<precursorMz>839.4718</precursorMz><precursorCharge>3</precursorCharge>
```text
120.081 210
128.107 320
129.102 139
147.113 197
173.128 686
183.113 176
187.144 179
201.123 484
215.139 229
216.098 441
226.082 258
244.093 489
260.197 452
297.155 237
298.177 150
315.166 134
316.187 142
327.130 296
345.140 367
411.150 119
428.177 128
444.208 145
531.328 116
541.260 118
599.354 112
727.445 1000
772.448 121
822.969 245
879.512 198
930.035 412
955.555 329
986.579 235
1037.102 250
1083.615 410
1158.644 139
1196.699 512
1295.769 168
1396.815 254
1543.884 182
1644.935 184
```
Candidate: VTNETLTLTFTVLQDIPVRDLK (0.99)
Elemental formula: C113H190N28O36; Calculated monoisotopic mass: 2515.3898 Da; Mass error: +1.5 ppm; Intensity explained: 93%; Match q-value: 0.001
Interpreted peaks:
ion	m/z
F immonium	120.081
y1-H2O	129.102
y1	147.113
a2	173.128
b2-H2O	183.113
int TL-CO	187.144
b2	201.123
int TL	215.139
int TN	216.098
int NE-H2O	226.082
int NE	244.093
y2	260.197
b3-H2O	297.155
int TLT-H2O	298.177
b3	315.166
int TLT	316.187
int TNE-H2O	327.130
int TNE	345.140
b4	444.208
y4	531.328
y6	727.445
y13(2+)	772.448
y14(2+)	822.969
y15(2+)	879.512
y16(2+)	930.035
y8	955.555
y17(2+)	986.579
y18(2+)	1037.102
y9	1083.615
y20(2+)	1158.644
y10	1196.699
y11	1295.769
y12	1396.815
y13	1543.884
y14	1644.935

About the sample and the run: Organisms in this study: Homo sapiens and Mus musculus. Digested with trypsin. Fragmentation = HCD.